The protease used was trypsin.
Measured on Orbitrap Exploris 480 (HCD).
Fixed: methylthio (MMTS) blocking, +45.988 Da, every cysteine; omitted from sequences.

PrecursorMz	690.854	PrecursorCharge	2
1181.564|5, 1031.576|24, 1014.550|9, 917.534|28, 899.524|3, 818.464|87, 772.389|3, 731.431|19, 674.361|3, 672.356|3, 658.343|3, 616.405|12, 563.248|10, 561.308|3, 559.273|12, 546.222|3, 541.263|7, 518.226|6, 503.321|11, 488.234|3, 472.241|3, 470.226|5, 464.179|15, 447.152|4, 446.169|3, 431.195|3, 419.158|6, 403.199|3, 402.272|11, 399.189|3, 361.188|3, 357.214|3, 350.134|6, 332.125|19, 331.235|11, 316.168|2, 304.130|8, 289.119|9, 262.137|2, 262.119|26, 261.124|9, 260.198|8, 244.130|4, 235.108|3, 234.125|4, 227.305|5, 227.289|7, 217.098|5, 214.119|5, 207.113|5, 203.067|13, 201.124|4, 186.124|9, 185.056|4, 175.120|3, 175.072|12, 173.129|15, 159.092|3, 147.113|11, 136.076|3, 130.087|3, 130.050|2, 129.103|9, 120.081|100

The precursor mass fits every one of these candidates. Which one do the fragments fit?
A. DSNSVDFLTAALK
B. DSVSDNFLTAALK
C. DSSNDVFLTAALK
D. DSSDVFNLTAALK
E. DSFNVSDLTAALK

(E)

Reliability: confident
Annotation: immonium F at 120.081; y8 at 818.464; y9 at 917.534; int FN at 262.119; y10 at 1031.576; b3-H2O at 332.125; y7 at 731.431; b4 at 464.179; b2 at 203.067; y6 at 616.405; a2 at 175.072; y3 at 331.235; y5 at 503.321; y1 at 147.113; y4 at 402.272; b5 at 563.248; y1-H2O at 129.103; y10-NH3 at 1014.550; int NV-CO at 186.124; y2 at 260.198; b3 at 350.134; int NV at 214.119; int SF-CO at 207.113; int SF-H2O at 217.098; int TAA at 244.130; int FN-CO at 234.125; b2-H2O at 185.056; b4-NH3 at 447.152; b4-H2O at 446.169; y1-NH3 at 130.087; b5-NH3 at 546.222; y9-H2O at 899.524; int SF at 235.108; int FNV at 361.188; y7-H2O²⁺ at 357.214